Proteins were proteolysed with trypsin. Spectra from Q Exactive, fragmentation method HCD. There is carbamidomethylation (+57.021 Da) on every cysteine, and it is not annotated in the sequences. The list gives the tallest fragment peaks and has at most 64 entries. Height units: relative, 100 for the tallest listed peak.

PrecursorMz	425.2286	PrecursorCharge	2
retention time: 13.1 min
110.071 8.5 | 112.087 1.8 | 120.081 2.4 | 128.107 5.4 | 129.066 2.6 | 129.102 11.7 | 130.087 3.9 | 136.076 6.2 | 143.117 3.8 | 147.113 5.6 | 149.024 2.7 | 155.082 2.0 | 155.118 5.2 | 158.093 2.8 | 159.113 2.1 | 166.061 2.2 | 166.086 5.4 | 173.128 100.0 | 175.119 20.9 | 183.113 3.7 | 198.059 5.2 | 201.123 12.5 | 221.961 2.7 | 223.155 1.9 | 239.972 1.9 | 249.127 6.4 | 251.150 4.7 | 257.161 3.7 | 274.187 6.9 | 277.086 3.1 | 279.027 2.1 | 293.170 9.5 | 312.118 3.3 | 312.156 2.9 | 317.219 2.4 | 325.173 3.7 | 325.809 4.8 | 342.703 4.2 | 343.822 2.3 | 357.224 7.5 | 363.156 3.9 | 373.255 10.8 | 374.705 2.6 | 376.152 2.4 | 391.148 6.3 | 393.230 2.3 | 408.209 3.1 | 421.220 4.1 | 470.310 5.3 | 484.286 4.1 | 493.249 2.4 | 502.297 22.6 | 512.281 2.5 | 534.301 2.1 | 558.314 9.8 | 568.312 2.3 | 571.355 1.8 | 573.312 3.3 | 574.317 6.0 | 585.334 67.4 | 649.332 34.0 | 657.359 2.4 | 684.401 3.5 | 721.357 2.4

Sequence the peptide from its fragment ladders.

With m/z 425.2286 and charge 2+, the precursor has a neutral mass of 848.443 Da.

y series | from C-terminus | start H2O + H+ (19.018):
y1 175.119: +156.101 = R
y2 274.187: +99.068 = V
y3 373.255: +99.068 = V
y4 502.297: +129.042 = E
y5 649.332: +147.035 = M(+15.99)
Gap between the last y ion and the whole peptide (MH+): 200.12 = a gap (could be L/I + S, or T + V, in either order)

These steps get as far as {200.12}M[Oxidation]EVVR, leaving the gaps open.

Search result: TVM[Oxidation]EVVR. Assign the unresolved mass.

TV accounts for the 200.12 gap (calc. 200.116).
Calculated mass 848.443 Da; observed 848.443 Da.

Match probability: 99%
Annotation:
  112.087 Imm-R-NH3
  158.093 y1-NH3
  173.128 a2
  175.119 y1
  183.113 b2-H2O
  201.123 b2
  257.161 y2-NH3
  274.187 y2
  277.086 internal-M[Oxidation]E
  293.170 y5-CH4SO²⁺
  325.173 y5²⁺
  342.703 y6-CH4SO²⁺
  373.255 y3
  374.705 y6²⁺
  376.152 internal-VM[Oxidation]E
  393.230 parent-CH4SO²⁺
  484.286 y4-H2O
  502.297 y4
  585.334 y5-CH4SO
  649.332 y5
  684.401 y6-CH4SO